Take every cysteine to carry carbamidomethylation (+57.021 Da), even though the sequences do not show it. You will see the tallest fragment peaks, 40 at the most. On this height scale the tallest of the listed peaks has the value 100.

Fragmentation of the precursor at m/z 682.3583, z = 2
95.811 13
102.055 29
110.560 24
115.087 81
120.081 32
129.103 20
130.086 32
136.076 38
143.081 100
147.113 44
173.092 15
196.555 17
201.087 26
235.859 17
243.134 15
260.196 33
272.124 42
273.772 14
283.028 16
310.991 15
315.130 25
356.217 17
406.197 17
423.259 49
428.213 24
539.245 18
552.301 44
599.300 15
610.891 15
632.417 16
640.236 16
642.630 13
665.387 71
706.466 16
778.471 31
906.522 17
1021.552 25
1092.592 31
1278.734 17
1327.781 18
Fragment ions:
147.113: y1 +K
260.196: y2 +L
423.259: y3 +Y
552.301: y4 +E
665.387: y5 +I
778.471: y6 +I
906.522: y7 +Q
1021.552: y8 +D
1092.592: y9 +A
143.081: b2 +AA
272.124: b3 +E
129.103: y1-18
130.086: y1-17
115.087: a2
173.092: int(AE-28)
201.087: int(AE)
243.134: int(IE)
315.130: int(ADQ)
356.217: int(IIE)
406.197: int(IEY)
428.213: int(ADQI)
102.055: Imm-E
136.076: Imm-Y
Likeliest peptide: AAEADQIIEYLK
Match probability: 99%
Formula: C61H98N14O21
Calculated mass: 1362.7031 Da
Precursor error: -0.8 ppm
Protein match: Aminoacyl tRNA synthetase complex interacting multifunctional protein 1a (AIMP1, A0A671WZG6)
Location: 38-49
Order not fixed by the main ion series: none

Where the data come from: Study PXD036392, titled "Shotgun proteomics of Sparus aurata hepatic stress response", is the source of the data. Sample: Sparus aurata. Recorded for this sample: material: liver; trial: overcrowding; time: 54 days. Proteolytic enzyme: trypsin. Acquired on Q Exactive.